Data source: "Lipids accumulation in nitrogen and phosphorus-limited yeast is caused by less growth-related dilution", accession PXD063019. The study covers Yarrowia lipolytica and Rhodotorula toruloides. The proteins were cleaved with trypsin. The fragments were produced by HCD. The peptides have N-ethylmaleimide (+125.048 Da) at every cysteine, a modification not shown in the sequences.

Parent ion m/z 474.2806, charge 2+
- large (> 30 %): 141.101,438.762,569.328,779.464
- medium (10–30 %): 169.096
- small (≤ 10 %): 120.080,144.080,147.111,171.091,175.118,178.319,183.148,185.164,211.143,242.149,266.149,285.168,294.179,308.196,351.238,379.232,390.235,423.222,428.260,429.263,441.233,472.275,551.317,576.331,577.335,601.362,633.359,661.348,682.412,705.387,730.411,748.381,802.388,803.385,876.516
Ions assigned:
ion	m/z
y1	147.11
y4	472.28
y5	569.33
y5^2	285.17
y6	682.41
y7	779.46
y7^2	390.24
y8	876.52
y8^2	438.76
b2	169.10
b3	266.15
b4	379.23
y5-H2O	551.32
a2	141.10
a4	351.24
int(PL-CO)	183.15
int(PL)	211.14
int(PPV)	294.18
int(PPL)	308.20
int(PPVE)	423.22
int(PLPPVE)	633.36
Peptide matches:
#1 APPLPPVEK | 99%
Modifications: none
Calculated mass: 946.5488 Da
Mass error: -2.2 ppm
Share of listed intensity explained: 89%
Backbone bonds with an ion: 6 of 8